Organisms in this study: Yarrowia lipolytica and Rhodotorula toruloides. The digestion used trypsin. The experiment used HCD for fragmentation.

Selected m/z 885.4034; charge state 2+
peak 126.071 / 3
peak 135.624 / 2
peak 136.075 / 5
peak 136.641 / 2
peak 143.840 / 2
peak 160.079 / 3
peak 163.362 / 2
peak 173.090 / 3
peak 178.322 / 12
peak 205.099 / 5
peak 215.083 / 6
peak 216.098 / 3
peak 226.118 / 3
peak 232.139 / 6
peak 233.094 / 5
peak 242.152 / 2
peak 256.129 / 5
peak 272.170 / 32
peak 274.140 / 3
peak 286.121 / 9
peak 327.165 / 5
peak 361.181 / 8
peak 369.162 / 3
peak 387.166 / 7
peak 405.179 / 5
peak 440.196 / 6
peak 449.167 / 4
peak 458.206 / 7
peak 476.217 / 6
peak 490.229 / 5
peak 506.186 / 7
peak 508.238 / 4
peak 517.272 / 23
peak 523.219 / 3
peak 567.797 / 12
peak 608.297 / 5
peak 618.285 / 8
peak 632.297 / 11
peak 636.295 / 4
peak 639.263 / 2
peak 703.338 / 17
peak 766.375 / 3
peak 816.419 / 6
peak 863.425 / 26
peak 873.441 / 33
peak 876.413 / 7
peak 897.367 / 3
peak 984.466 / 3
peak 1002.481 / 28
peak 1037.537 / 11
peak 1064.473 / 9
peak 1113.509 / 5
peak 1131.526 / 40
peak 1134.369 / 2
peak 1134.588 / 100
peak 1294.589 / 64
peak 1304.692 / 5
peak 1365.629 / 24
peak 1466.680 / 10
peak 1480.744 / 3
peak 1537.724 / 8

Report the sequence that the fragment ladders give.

Precursor (2+) at m/z 885.4034: neutral mass 1768.792 Da.

y ladder as read from the C-terminus, with water plus a proton (19.018) as the base:
y2 232.139: +213.121 = a gap consistent with G + R, or N + V
y3 361.181: +129.042 = E
y? 517.272: +156.091 = a gap consistent with R, or G + V
y? 632.297: +115.025 = D
y? 703.338: +71.041 = A
y? 816.419: +113.081 = L/I
y? 873.441: +57.022 = G
y? 1002.481: +129.040 = E
y? 1131.526: +129.045 = E
y? 1294.589: +163.063 = Y
y? 1365.629: +71.040 = A
y? 1466.680: +101.051 = T
y? 1537.724: +71.044 = A
Remaining mass between the last y ion and MH+: 232.08 = a gap consistent with M + T

b ions: N-terminus first, starting mass one proton (1.007):
b2 233.094: +232.087 = a gap consistent with M + T
b4 405.179: +172.085 = a gap consistent with A + T
b5 476.217: +71.038 = A
b? 897.367: +421.150 = a gap (residues unknown)

Sequence with mass gaps: [232.087 Da]ATAYEEGLAD[156.091 Da]E[213.121 Da]. L = Leu or Ile.

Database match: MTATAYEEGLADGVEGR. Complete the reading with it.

The gap of 232.087 is MT, calculated 232.088.
The gap of 156.091 is GV, calculated 156.090.
The gap of 213.121 is GR, calculated 213.123.
The peptide's calculated mass is 1768.794 Da.

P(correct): 99%
Matched peaks:
136.075	Y immonium
173.090	internal TA
205.099	a2
215.083	b2-H2O
232.139	y2
233.094	b2
256.129	internal TAT-H2O
274.140	internal TAT
286.121	b3-H2O
361.181	y3
387.166	b4-H2O
405.179	b4
458.206	b5-H2O
476.217	b5
517.272	y5
632.297	y6
703.338	y7
816.419	y8
873.441	y9
897.367	b8
984.466	y10-H2O
1002.481	y10
1113.509	y11-H2O
1131.526	y11
1294.589	y12
1365.629	y13
1466.680	y14
1537.724	y15